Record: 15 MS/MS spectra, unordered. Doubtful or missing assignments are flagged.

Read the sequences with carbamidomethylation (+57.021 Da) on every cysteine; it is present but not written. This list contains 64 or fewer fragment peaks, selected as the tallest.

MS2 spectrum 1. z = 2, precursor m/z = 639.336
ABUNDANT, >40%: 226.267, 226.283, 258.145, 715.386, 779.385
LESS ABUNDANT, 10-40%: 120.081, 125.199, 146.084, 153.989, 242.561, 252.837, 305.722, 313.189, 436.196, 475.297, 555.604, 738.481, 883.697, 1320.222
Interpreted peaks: {"120.081": "imm(F)", "258.145": "b3", "436.196": "y4", "715.386": "y7-CH4SO", "779.385": "y7"}
Suggested sequence: SGLLQPFVGGM[Oxidation]R
P(correct): 90%

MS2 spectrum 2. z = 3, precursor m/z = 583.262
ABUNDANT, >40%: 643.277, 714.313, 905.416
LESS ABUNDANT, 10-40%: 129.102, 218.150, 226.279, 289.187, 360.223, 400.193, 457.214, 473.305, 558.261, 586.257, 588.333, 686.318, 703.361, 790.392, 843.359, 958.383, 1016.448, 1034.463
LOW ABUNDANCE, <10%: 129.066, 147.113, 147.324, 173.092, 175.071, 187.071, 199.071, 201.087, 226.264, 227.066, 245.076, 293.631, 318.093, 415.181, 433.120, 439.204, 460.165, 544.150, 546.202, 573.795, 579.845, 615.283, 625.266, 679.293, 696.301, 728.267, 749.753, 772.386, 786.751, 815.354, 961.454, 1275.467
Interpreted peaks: {"129.066": "internal GA", "129.102": "y1-H2O", "147.113": "y1", "173.092": "internal AE-CO", "187.071": "internal GE", "201.087": "internal AE", "218.150": "y2", "227.066": "internal ED-H2O", "245.076": "internal ED", "289.187": "y3", "293.631": "b6^2", "318.093": "internal DSD", "360.223": "y4", "400.193": "b4", "415.181": "internal DDIA", "433.120": "internal DSDD", "439.204": "b5-H2O", "457.214": "b5", "473.305": "y5", "558.261": "a6", "586.257": "b6", "588.333": "y6", "615.283": "a7", "625.266": "b7-H2O", "643.277": "b7", "686.318": "a8", "696.301": "b8-H2O", "703.361": "y7", "714.313": "b8", "772.386": "y8-H2O", "790.392": "y8", "843.359": "b9", "905.416": "y9", "958.383": "b10", "1016.448": "y10-H2O", "1034.463": "y10", "1275.467": "b13"}
Suggested sequence: RGGEGEGAEDSDDIAAAK
P(correct): 99%

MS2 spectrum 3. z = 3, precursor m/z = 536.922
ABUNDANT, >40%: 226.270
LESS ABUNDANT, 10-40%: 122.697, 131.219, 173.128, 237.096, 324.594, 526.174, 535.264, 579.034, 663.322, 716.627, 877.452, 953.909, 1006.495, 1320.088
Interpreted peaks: {"173.128": "a2", "535.264": "y5", "663.322": "y6", "877.452": "y8", "1006.495": "y9"}
Suggested sequence: SLTDDAETLQASMAR
P(correct): 90%

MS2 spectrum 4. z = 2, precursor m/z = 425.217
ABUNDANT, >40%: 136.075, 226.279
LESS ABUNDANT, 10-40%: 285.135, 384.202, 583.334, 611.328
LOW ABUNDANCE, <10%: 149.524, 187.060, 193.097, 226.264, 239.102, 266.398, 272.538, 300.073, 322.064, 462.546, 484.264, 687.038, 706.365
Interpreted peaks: {"136.075": "imm(Y)", "239.102": "y2", "285.135": "b2", "384.202": "b3", "583.334": "a6", "611.328": "b6"}
Suggested sequence: FHVGLGYG
P(correct): 90%

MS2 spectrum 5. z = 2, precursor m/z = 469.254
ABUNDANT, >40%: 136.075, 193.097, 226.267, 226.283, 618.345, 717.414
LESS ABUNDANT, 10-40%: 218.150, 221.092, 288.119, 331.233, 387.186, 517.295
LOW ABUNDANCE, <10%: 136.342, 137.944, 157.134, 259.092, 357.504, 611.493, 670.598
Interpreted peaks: {"136.075": "imm(Y)", "193.097": "a2", "218.150": "y2", "221.092": "b2", "288.119": "internal TAD", "331.233": "y3", "387.186": "internal VTAD", "517.295": "y5", "618.345": "y6", "717.414": "y7"}
Suggested sequence: GYVTADIAK
P(correct): 99%

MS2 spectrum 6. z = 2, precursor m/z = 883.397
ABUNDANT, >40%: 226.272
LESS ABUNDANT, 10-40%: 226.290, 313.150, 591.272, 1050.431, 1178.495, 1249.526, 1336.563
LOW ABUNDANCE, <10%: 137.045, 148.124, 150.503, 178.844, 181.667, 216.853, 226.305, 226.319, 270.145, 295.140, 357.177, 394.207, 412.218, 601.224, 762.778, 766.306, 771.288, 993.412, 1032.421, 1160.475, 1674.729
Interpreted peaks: {"313.150": "b4-H2O", "412.218": "b5-H2O", "591.272": "y6", "993.412": "y10", "1032.421": "y11-H2O", "1050.431": "y11", "1160.475": "y13-H2O", "1178.495": "y13", "1249.526": "y14", "1336.563": "y15"}
Suggested sequence: AASTVSAGAGGSEEGKDNSA
P(correct): 90%

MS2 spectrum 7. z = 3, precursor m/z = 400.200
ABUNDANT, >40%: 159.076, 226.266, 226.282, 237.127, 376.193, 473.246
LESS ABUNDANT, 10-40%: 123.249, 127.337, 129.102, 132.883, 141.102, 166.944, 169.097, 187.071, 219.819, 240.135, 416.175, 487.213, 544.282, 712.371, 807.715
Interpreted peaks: {"141.102": "internal AP-CO", "159.076": "a2", "169.097": "internal AP", "187.071": "b2", "237.127": "y5^2", "240.135": "internal AAP", "376.193": "y4", "416.175": "b5", "473.246": "y5", "487.213": "b6", "544.282": "y6", "712.371": "y8"}
Suggested sequence: DASAAAPAAPSGGR
P(correct): 90%

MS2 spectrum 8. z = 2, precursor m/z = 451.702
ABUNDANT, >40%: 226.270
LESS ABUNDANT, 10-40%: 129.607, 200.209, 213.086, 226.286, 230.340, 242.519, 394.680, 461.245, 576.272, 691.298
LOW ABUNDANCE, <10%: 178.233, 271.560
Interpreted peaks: {"394.680": "y8^2", "461.245": "y5", "576.272": "y6", "691.298": "y7"}
Suggested sequence: GGPDDSAGAR
P(correct): 90%

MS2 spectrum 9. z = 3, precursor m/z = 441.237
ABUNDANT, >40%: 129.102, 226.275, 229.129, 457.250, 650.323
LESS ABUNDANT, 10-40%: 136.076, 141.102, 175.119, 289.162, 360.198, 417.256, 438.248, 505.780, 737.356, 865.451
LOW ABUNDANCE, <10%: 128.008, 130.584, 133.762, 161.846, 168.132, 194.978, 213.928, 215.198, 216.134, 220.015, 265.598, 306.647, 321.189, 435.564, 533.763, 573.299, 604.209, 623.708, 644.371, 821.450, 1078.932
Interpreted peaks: {"175.119": "y1", "216.134": "internal SK", "229.129": "y5^2", "289.162": "y3", "360.198": "y4", "435.564": "precursor-NH3^3", "438.248": "b4", "457.250": "y5", "650.323": "b6", "737.356": "b7", "865.451": "b8"}
Suggested sequence: [Gln->pyro-Glu]-QLGRPDSKPAGGR
P(correct): 99%

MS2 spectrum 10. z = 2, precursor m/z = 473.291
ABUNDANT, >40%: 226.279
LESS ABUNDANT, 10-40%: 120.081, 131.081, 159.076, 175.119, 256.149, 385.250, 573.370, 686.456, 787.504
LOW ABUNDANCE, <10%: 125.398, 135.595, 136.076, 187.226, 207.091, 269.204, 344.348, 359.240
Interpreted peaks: {"131.081": "a2", "159.076": "b2", "175.119": "y1", "359.240": "y3", "385.250": "y7-H2O^2", "573.370": "y5", "686.456": "y6", "787.504": "y7"}
Suggested sequence: SATLTLIAR
P(correct): 99%

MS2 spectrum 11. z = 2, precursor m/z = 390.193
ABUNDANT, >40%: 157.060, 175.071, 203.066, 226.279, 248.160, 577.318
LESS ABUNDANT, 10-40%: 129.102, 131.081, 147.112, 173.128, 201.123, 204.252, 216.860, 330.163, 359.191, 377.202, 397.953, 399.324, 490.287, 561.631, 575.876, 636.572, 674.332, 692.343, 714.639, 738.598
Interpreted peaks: {"129.102": "y1-H2O", "147.112": "y1", "173.128": "internal SI-CO", "175.071": "a2", "201.123": "internal SI", "203.066": "b2", "248.160": "y2", "330.163": "internal SIE", "359.191": "y3-H2O", "377.202": "y3", "490.287": "y4", "577.318": "y5", "674.332": "y6-H2O", "692.343": "y6"}
Suggested sequence: SDSIETK
P(correct): 99%

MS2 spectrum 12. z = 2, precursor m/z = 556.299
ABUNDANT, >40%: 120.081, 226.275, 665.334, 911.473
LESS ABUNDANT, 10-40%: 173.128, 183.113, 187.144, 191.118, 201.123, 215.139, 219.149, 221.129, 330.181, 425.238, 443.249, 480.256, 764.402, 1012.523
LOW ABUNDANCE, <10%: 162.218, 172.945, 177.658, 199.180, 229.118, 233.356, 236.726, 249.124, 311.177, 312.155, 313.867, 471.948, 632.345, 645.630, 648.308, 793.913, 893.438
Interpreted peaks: {"120.081": "imm(F)", "173.128": "a2", "183.113": "b2-H2O", "201.123": "b2", "221.129": "internal TF-CO", "249.124": "internal TF", "330.181": "b3-H2O", "480.256": "y4", "632.345": "b6", "648.308": "y6-NH3", "665.334": "y6", "764.402": "y7", "911.473": "y8", "1012.523": "y9"}
Suggested sequence: VTFVGQGFTR
P(correct): 99%

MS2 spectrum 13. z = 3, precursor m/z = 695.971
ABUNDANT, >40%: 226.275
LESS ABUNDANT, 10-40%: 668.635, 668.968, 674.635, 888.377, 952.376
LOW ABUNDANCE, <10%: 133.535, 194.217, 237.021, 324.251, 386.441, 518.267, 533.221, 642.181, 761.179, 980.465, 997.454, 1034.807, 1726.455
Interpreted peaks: {"518.267": "y4", "674.635": "precursor-CH4SO^3", "888.377": "y8-CH4SO", "952.376": "y8", "997.454": "b9"}
Suggested sequence: ERDHTVSATHGDM[Oxidation]DQNTR
P(correct): 60%
Could also be: something unlisted (prob. 40%)

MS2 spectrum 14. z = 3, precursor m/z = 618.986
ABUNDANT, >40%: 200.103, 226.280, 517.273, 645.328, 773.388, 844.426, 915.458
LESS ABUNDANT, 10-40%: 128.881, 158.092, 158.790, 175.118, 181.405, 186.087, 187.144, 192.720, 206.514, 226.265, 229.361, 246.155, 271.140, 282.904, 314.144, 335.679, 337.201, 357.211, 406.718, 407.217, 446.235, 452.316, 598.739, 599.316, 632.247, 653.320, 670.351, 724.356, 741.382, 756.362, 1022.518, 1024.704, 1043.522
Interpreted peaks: {"158.092": "a2", "175.118": "y1", "186.087": "b2", "200.103": "internal AQ", "246.155": "y2", "271.140": "internal AAQ", "314.144": "b3", "357.211": "internal TALA", "446.235": "y4", "517.273": "y5", "599.316": "b6", "645.328": "y6", "653.320": "b7-NH3", "670.351": "b7", "724.356": "b8-NH3", "741.382": "b8", "756.362": "y7-NH3", "773.388": "y7", "844.426": "y8", "915.458": "y9", "1043.522": "y10"}
Suggested sequence: NAQTALAAAQAAQQAAEAR
P(correct): 99%

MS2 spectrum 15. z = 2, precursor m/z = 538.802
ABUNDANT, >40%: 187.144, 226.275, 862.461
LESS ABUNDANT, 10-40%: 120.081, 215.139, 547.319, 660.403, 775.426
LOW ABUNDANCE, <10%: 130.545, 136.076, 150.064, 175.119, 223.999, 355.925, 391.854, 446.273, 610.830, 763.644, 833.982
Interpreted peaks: {"175.119": "y1", "187.144": "a2", "215.139": "b2", "446.273": "y4", "547.319": "y5", "660.403": "y6", "775.426": "y7", "862.461": "y8"}
Suggested sequence: TLSDLTSALR
P(correct): 99%

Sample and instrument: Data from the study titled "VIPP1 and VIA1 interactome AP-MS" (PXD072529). The study's record names Synechocystis sp. PCC 6803 and Chlamydomonas reinhardtii. Digitonin lysis, anti-VIPP1 (Protein A Dynabeads) or anti-FLAG M2 immunoprecipitation, SDS-PAGE, in-gel reduction, alkylation and trypsin digestion; nano-LC C18 with Orbitrap Exploris 480 FAIMS DDA or Orbitrap Astral DIA. Experimental condition: extract: co-immunoprecipitation eluate, in-gel trypsin digest. Protease used: trypsin. Which fragmentation method? HCD.